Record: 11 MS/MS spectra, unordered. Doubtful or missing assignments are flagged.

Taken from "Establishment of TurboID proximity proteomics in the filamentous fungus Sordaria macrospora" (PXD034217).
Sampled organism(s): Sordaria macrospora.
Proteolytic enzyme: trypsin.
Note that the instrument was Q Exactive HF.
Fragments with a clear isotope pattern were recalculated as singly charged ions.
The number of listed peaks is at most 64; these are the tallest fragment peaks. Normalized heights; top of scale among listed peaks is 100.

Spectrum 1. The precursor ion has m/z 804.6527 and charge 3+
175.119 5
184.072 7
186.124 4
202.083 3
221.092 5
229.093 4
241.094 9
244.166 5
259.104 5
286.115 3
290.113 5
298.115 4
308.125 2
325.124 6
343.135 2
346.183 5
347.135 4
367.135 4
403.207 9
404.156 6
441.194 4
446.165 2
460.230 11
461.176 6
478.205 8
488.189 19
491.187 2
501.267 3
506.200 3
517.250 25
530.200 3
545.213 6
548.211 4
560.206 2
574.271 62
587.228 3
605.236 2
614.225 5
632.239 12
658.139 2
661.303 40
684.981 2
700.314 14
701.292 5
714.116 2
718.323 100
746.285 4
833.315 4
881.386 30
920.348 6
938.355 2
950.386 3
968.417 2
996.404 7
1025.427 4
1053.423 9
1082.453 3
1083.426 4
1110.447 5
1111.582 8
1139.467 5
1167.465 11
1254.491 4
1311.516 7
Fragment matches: [(175.12, "y1 +R"), (346.18, "y4 +GGG"), (403.21, "y5 +G"), (460.23, "y6 +G"), (517.25, "y7 +G"), (574.27, "y8 +G"), (661.30, "y9 +S"), (718.32, "y10 +G"), (881.39, "y11 +Y"), (441.19, "y11^2"), (996.40, "y12 +S(fo)"), (1053.42, "y13 +G"), (1110.45, "y14 +G"), (1167.47, "y15 +G"), (1254.49, "y16 +S"), (1311.52, "y17 +G"), (229.09, "b4"), (286.12, "b5 +G"), (343.14, "b6 +G"), (506.20, "b7 +Y"), (938.36, "b13"), (700.31, "y10-H2O"), (701.29, "y10-NH3"), (325.12, "b6-H2O"), (488.19, "b7-H2O"), (545.21, "b8-H2O"), (632.24, "b9-H2O"), (746.29, "b11-H2O"), (833.32, "b12-H2O"), (920.35, "b13-H2O"), (1083.43, "b14-H2O"), (478.21, "a7"), (184.07, "internal GSG-H2O"), (202.08, "internal GSG"), (221.09, "internal GY"), (259.10, "internal GSGG"), (290.11, "internal YGS-H2O"), (308.13, "internal YGS")]
Candidates:
#1 GGGGGGYGSGGSSYGSGGGS(fo)YGSGGGGGGGR, probability 0.60
#2 GGGGGGYGSGGSSYGS(fo)GGGSYGSGGGGGGGR, probability 0.25
The site of the modification is ambiguous.
Organism: Homo sapiens

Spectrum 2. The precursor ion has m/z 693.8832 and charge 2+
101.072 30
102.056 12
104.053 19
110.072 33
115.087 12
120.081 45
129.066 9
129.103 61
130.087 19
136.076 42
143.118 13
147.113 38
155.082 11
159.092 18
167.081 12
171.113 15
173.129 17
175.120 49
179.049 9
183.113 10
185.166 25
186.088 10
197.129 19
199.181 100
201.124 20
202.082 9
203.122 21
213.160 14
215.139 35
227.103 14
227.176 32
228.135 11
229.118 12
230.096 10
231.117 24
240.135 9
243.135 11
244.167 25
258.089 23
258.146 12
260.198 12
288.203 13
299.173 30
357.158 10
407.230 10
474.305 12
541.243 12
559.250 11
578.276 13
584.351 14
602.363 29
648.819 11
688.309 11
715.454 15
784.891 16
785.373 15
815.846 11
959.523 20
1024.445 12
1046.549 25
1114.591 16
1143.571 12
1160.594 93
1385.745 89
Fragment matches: [(175.12, "y1 +R"), (288.20, "y2 +L"), (474.31, "y4 +SV"), (602.36, "y5 +Q"), (715.45, "y6 +I"), (959.52, "y8 +S(fo)E"), (1046.55, "y9 +S"), (1160.59, "y10 +N"), (227.18, "b2 +LI"), (584.35, "y5-H2O"), (1143.57, "y10-NH3"), (199.18, "a2"), (101.07, "imm(Q)"), (102.06, "imm(E)")]
Candidates:
#1 LINSS(fo)EIQSVLR, probability 0.85
Elemental formula: C59H103N17O21
Share of listed intensity explained: 32%
Organism: Sordaria macrospora
Stretches of unproven order: S5-E6, S9-V10

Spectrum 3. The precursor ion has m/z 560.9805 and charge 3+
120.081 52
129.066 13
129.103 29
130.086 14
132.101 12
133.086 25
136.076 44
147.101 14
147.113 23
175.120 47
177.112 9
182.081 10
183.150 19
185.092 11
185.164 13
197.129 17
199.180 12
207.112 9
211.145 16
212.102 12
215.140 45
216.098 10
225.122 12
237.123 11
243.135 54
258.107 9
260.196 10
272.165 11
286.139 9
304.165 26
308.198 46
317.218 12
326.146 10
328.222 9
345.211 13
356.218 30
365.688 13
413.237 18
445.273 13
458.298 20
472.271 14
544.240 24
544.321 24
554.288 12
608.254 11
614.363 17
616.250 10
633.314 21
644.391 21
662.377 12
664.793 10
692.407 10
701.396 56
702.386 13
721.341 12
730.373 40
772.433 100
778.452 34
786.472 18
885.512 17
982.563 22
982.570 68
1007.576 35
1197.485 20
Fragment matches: [(175.12, "y1 +R"), (272.17, "y5^2"), (614.36, "y6 +A"), (701.40, "y7 +S"), (772.43, "y8 +A"), (885.51, "y9 +L"), (982.57, "y10 +P"), (243.14, "b2 +(fo)-TI"), (356.22, "b3 +L"), (413.24, "b4 +G"), (225.12, "b2-H2O"), (215.14, "a2"), (328.22, "a3")]
Candidates:
#1 (fo)-TILGATNPLASAPGTIR, probability 0.70
#2 T(fo)ILGATNPLASAPGTIR, probability 0.15
The site of the modification is ambiguous.
Organism: Sordaria macrospora

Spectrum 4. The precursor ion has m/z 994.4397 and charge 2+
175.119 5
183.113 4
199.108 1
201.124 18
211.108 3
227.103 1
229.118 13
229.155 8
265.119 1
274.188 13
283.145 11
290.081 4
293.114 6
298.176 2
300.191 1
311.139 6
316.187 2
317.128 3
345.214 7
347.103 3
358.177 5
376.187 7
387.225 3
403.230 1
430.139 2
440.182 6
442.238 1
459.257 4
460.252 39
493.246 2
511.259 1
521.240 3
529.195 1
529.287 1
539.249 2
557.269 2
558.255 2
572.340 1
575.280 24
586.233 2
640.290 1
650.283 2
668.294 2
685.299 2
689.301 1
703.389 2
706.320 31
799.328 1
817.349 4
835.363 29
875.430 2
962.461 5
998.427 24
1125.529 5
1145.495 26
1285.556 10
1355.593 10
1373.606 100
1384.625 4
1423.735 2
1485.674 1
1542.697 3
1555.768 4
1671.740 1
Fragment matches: [(345.21, "y3 +PTK"), (459.26, "y4 +N"), (572.34, "y5 +L"), (875.43, "y8 +GDM"), (962.46, "y9 +S"), (1125.53, "y10 +Y"), (1285.56, "y11 +C(cam)"), (1384.63, "y12 +V"), (1485.67, "y13 +T"), (1542.70, "y14 +G"), (1671.74, "y15 +E"), (317.13, "b3 +GVC(cam)"), (586.23, "b6-H2O"), (685.30, "b7-H2O")]
Candidates:
#1 GVC(cam)EGTVC(cam)YSGDMLNPTK, probability 0.90
Elemental formula: C81H130N22O30S3
Share of listed intensity explained: 10%
Organism: Sordaria macrospora
Stretches of unproven order: G1-C3, G11-M13, P16-K18

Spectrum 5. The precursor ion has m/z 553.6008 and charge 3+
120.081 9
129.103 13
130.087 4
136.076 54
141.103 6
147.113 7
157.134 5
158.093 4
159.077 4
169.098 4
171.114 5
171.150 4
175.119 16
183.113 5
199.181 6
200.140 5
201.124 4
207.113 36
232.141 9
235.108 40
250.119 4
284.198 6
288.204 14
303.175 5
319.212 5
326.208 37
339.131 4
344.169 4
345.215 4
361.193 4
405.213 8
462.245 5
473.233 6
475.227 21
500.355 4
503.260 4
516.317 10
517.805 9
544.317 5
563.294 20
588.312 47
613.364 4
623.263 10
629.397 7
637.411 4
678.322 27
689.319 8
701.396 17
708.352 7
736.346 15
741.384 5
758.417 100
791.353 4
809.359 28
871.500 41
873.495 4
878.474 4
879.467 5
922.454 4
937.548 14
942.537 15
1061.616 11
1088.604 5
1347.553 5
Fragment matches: [(175.12, "y1 +R"), (361.19, "y2 +W"), (462.25, "y3 +T"), (563.29, "y4 +T"), (678.32, "y5 +D"), (809.36, "y6 +M"), (922.45, "y7 +L"), (623.26, "b5"), (736.35, "b6 +L"), (158.09, "y1-NH3"), (344.17, "y2-NH3"), (791.35, "y6-H2O"), (250.12, "a2"), (708.35, "a6"), (136.08, "imm(Y)")]
Candidates:
#1 NYKGC(cam)LLMDTTWR at M+1, probability 0.99
Elemental formula: C72H112N20O21S2
Share of listed intensity explained: 25%
Organism: Sordaria macrospora
Stretches of unproven order: N1-C5

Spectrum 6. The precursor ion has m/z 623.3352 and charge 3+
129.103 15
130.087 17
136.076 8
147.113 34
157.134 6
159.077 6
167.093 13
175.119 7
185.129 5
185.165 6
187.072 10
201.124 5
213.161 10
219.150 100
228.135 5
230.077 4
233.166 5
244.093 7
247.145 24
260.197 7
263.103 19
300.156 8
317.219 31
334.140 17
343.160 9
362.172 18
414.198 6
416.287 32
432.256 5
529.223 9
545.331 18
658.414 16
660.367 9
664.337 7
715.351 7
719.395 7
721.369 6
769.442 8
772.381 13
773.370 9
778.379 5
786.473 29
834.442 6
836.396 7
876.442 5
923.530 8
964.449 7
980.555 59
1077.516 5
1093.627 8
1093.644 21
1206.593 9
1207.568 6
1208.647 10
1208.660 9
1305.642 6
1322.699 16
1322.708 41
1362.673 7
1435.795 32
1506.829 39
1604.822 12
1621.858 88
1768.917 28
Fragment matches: [(147.11, "y1 +K"), (260.20, "y2 +I"), (317.22, "y3 +G"), (416.29, "y4 +V"), (545.33, "y5 +E"), (658.41, "y6 +L"), (786.47, "y7 +Q"), (980.56, "y8 +H(cam)"), (1093.64, "y9 +I"), (1208.66, "y10 +D"), (1322.71, "y11 +N"), (1435.80, "y12 +L"), (1506.83, "y13 +A"), (1621.86, "y14 +D"), (1768.92, "y15 +F"), (247.15, "b2 +VF"), (362.17, "b3 +D"), (129.10, "y1-H2O"), (130.09, "y1-NH3"), (769.44, "y7-NH3"), (1604.82, "y14-NH3"), (219.15, "a2"), (157.13, "internal AL-CO"), (159.08, "internal DA-CO"), (185.13, "internal AL"), (187.07, "internal DA"), (228.14, "internal LN"), (230.08, "internal ND"), (263.10, "internal FD"), (300.16, "internal DAL"), (334.14, "internal FDA"), (343.16, "internal LND"), (414.20, "internal DALN")]
Candidates:
#1 VFDALNDIH(cam)QLEVGIK, probability 0.70
#2 VFDALND(cam)IHQLEVGIK, probability 0.05
The site of the modification is ambiguous.

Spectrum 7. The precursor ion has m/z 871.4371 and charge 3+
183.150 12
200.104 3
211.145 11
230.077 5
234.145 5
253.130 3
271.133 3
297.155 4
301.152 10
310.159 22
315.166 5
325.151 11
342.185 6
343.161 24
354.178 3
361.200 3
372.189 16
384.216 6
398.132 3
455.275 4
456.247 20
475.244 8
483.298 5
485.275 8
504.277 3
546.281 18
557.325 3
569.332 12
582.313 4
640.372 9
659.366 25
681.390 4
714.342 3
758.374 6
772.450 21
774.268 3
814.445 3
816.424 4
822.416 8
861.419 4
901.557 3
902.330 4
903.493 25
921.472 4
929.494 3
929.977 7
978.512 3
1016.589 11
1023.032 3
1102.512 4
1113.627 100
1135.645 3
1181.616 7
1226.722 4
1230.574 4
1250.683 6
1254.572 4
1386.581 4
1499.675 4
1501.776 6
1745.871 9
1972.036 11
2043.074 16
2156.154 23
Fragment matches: [(361.20, "y2 +WR"), (475.24, "y3 +N"), (546.28, "y4 +A"), (659.37, "y5 +L"), (772.45, "y6 +I"), (903.49, "y7 +M"), (1113.63, "y9 +PL"), (557.33, "y9^2"), (1226.72, "y10 +L"), (301.15, "b3 +TAQ"), (372.19, "b4 +A"), (485.28, "b5 +I"), (714.34, "b7 +ND"), (861.42, "b8 +F"), (1499.68, "b14"), (354.18, "b4-H2O"), (183.15, "internal LP-CO"), (200.10, "internal AQ"), (211.15, "internal LP"), (230.08, "internal ND"), (342.19, "internal PLM"), (343.16, "internal IND"), (398.13, "internal N(-nh3)NGE")]
Candidates:
#1 TAQAINDFN(-nh3)NGEQLPLMILANWR, probability 0.30
#2 TAQAINDFNN(-nh3)GEQLPLMILANWR, probability 0.30
#3 TAQAINDFNNGEQ(-nh3)LPLMILANWR, probability 0.10
The site of the modification is ambiguous.

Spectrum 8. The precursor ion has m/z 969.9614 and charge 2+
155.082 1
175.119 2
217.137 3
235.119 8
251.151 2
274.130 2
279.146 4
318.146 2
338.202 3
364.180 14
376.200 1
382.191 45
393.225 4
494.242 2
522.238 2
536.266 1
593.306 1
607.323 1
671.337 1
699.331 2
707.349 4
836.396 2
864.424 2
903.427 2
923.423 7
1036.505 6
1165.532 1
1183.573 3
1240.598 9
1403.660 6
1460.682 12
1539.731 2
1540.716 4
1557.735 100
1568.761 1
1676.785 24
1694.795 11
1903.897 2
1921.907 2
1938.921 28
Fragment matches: [(175.12, "y1 +R"), (393.23, "y3 +FA"), (593.31, "y5 +AE"), (707.35, "y6 +N"), (836.40, "y7 +E"), (923.42, "y8 +S"), (1036.51, "y9 +L"), (1183.57, "y10 +F"), (1240.60, "y11 +G"), (1403.66, "y12 +Y"), (1460.68, "y13 +G"), (1557.74, "y14 +P"), (1694.80, "y15 +H"), (382.19, "b3 +MIH"), (536.27, "b5 +PG"), (699.33, "b6 +Y"), (903.43, "b8 +GF"), (376.20, "y3-NH3"), (1539.73, "y14-H2O"), (1540.72, "y14-NH3"), (1676.79, "y15-H2O"), (364.18, "b3-H2O"), (217.14, "a2"), (671.34, "a6"), (1938.92, "precursor"), (155.08, "internal PG"), (235.12, "internal HP"), (251.15, "internal IH"), (318.15, "internal PGY"), (522.24, "internal PGYGF")]
Candidates:
#1 MIHPGYGFLSENAEFAR, probability 0.99
Elemental formula: C88H127N23O25S
Share of listed intensity explained: 94%
Organism: Sordaria macrospora
Stretches of unproven order: M1-I2, A13-E14, F15-A16

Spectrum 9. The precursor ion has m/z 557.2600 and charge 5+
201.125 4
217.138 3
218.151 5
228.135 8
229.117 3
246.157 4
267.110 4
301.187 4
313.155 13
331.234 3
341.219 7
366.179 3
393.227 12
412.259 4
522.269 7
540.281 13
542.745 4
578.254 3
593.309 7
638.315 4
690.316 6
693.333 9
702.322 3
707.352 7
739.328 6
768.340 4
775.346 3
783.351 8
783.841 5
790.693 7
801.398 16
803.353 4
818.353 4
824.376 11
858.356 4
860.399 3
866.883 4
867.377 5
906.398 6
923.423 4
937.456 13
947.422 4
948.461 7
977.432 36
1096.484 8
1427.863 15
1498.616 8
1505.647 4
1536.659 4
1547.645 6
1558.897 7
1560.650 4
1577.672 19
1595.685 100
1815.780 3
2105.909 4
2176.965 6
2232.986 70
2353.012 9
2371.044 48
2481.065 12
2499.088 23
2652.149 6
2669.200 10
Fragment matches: [(246.16, "y2 +AR"), (393.23, "y3 +F"), (522.27, "y4 +E"), (593.31, "y5 +A"), (707.35, "y6 +N"), (1498.62, "y13"), (1595.69, "y14 +P"), (866.88, "y15^2 +H"), (578.25, "y15^3"), (923.42, "y16^2 +I"), (702.32, "y18^3 +QM"), (2232.99, "y20 +GA"), (790.69, "y21^3 +H"), (2499.09, "y22 +E"), (2669.20, "y24 +AV"), (937.46, "b9"), (690.32, "y6-NH3"), (1577.67, "y14-H2O"), (858.36, "y15-NH3^2"), (2353.01, "y21-NH3"), (2481.07, "y22-H2O"), (2652.15, "y24-NH3"), (201.13, "internal LS"), (229.12, "internal VE"), (267.11, "internal EH"), (366.18, "internal VEH"), (867.38, "y15^2 M+1")]
Candidates:
#1 IAVEHGAQMIHPGYGFLSENAEFAR with a calcium ion in place of two protons (+37.947 Da) (unlocalised), probability 0.90
Organism: Sordaria macrospora

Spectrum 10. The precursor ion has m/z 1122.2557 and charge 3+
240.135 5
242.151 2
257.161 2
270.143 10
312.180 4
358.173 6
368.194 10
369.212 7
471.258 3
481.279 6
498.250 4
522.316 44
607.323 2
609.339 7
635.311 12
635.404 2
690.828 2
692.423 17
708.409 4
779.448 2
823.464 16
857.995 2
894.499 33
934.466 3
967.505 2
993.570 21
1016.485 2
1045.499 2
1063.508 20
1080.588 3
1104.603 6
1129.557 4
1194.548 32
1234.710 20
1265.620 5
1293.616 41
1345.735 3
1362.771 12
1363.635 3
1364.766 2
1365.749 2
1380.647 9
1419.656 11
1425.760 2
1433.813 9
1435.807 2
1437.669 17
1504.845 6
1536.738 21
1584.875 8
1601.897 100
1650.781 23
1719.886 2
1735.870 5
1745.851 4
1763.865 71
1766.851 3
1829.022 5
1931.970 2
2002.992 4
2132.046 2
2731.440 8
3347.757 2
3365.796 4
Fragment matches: [(312.18, "y2 +HR"), (522.32, "y4 +PL"), (635.40, "y5 +I"), (692.42, "y6 +G"), (823.46, "y7 +M"), (894.50, "y8 +A"), (993.57, "y9 +V"), (1234.71, "y11 +LQ"), (1362.77, "y12 +Q"), (1433.81, "y13 +A"), (1504.85, "y14 +A"), (1601.90, "y15 +P"), (858.00, "y16^2 +L"), (1829.02, "y17 +N"), (270.14, "b2 +(fo)-LQ"), (369.21, "b3 +V"), (635.31, "b5 +EH"), (934.47, "b8 +PTT"), (1063.51, "b9 +E"), (1194.55, "b10 +M"), (1293.62, "b11 +V"), (1380.65, "b12 +S"), (690.83, "b12^2"), (1437.67, "b13 +G"), (1536.74, "b14 +V"), (1650.78, "b15 +N"), (1763.87, "b16 +L"), (1931.97, "b18 +PA"), (2002.99, "b19 +A"), (1104.60, "y10-NH3"), (1345.74, "y12-NH3"), (1584.88, "y15-NH3"), (358.17, "b6-NH3^2"), (1045.50, "b9-H2O"), (1419.66, "b13-H2O"), (1745.85, "b16-H2O"), (242.15, "a2"), (607.32, "a5"), (1265.62, "a11"), (1735.87, "a16"), (240.14, "internal PAA"), (368.19, "internal PAAQ"), (481.28, "internal PAAQL"), (609.34, "internal PAAQLQ")]
Candidates:
#1 (fo)-LQVEHPTTEMVSGVNLPAAQLQVAMGIPLHR, probability 0.85
Elemental formula: C147H242N42O44S2
Share of listed intensity explained: 92%
Organism: Sordaria macrospora
Stretches of unproven order: L1-Q2, E4-H5, P6-T8, L21-Q22, P28-L29, H30-R31

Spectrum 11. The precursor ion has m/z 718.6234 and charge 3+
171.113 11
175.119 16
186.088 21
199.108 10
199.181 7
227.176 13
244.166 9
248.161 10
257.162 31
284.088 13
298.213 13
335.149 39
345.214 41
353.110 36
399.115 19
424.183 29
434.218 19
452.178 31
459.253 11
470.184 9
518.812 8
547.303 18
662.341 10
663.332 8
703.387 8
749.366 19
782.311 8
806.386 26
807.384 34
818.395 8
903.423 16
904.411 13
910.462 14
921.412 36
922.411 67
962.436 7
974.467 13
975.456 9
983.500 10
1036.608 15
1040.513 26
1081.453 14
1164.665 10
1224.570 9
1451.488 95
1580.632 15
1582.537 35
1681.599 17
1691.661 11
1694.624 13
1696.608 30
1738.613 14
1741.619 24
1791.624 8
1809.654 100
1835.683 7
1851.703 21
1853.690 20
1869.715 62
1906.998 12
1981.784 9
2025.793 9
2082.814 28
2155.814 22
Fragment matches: [(248.16, "y2 +TK"), (345.21, "y3 +P"), (459.25, "y4 +N"), (703.39, "y6 +ML"), (1580.63, "y14"), (1869.72, "y16 +C(cam)E"), (2025.79, "y18 +GV"), (2082.81, "y19 +G"), (186.09, "b3 +AGG"), (1451.49, "b14"), (1582.54, "b15 +M"), (1809.65, "b17 +LN"), (782.31, "y14-NH3^2"), (1691.66, "y15-H2O"), (1851.70, "y16-H2O"), (1791.62, "b17-H2O")]
Candidates:
#1 AGGVC(cam)EGTVC(cam)YSGDMLNPTK and a calcium ion in place of two protons (+37.947 Da), position not fixed by the fragments, probability 0.90
Organism: Sordaria macrospora